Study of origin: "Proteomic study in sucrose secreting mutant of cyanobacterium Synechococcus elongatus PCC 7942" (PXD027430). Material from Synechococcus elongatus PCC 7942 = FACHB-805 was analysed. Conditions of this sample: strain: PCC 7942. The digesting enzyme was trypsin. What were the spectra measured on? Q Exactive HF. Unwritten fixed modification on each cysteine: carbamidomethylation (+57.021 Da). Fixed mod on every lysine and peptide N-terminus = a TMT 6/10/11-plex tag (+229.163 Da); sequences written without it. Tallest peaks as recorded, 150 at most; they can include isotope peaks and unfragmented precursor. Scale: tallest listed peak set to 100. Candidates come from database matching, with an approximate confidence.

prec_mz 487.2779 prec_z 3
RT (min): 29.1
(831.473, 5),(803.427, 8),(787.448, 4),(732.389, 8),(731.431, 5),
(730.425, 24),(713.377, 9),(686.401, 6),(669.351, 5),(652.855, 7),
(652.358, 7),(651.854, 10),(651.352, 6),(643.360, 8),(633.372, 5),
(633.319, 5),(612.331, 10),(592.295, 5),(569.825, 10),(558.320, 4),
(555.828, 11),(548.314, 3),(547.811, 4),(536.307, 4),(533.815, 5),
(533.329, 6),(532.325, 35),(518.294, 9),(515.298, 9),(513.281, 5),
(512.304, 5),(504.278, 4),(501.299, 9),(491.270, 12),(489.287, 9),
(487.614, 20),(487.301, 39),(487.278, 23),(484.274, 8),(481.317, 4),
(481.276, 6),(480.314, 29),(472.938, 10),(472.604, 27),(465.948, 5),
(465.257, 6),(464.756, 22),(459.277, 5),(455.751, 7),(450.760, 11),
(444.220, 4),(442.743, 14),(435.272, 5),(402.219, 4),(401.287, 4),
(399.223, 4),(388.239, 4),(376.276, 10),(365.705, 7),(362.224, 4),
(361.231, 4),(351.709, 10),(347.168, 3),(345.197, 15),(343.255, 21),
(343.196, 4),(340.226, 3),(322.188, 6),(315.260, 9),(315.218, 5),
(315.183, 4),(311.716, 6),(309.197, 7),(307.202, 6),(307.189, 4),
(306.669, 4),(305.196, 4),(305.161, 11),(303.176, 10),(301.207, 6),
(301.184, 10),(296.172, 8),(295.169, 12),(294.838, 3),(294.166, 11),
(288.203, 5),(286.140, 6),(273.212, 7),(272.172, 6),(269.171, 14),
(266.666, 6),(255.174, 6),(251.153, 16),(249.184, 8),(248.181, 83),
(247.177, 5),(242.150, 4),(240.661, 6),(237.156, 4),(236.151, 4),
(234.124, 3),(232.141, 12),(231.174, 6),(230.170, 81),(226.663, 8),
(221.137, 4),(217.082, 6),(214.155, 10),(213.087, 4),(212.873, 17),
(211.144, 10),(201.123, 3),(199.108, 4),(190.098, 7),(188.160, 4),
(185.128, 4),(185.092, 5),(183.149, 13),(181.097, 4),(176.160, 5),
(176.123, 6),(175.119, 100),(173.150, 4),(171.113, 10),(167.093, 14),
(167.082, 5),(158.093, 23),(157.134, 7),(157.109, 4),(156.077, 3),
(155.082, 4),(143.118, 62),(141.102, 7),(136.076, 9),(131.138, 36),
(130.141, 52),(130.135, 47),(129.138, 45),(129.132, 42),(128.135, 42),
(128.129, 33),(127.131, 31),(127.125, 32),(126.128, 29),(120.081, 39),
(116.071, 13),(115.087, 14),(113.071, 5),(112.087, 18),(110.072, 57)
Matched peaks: y(1) +R (175.12), y(2) +F (322.19), y(3) +L (435.27), y(4) +P (532.33), y(4)++ (266.67), y(5) +T (633.37), y(6) +P (730.43), y(7) +T (831.47), y(9)++ +RQ (558.32), b(1) +D (345.20), b(2) +R (501.30), b(2)++ (251.15), b(3)++ +Q (315.18), b(4)++ +T (365.71), b(6)++ +PT (464.76), b(7)++ +P (513.28), b(8)++ +L (569.83), b(9)++ +F (643.36), y(1)-H2O (157.11), y(1)-NH3 (158.09), y(2)-NH3 (305.16), y(4)-NH3 (515.30), b(2)-NH3 (484.27), b(2)-H2O++ (242.15), b(3)-NH3 (612.33), b(3)-NH3++ (306.67), b(4)-NH3 (713.38), b(6)-H2O++ (455.75), b(7)-H2O++ (504.28), precursor-H2O+++ (481.28), precursor+++ (487.28), Imm-R-NH3 (112.09), Imm-F (120.08), whole tag (230.17), reporter ion (126.13), reporter ion (127.13), reporter ion (127.13), reporter ion (128.13), reporter ion (128.14), reporter ion (129.13), reporter ion (129.14), reporter ion (130.14), reporter ion (130.14), reporter ion (131.14), y(1) isotope (176.12), whole tag isotope (231.17), b(6)++ isotope (465.26), precursor+++ isotope (487.61), y(4) isotope (533.33), y(6) isotope (731.43)
Best candidate: DRQTPTPLFR (prob. 99%)
Precursor error: -1.9 ppm; Intensity explained: 51%; Bonds covered: 9 of 9; Source protein: Uracil phosphoribosyltransferase (upp, Q31MH4); Order not shown by the fragments: none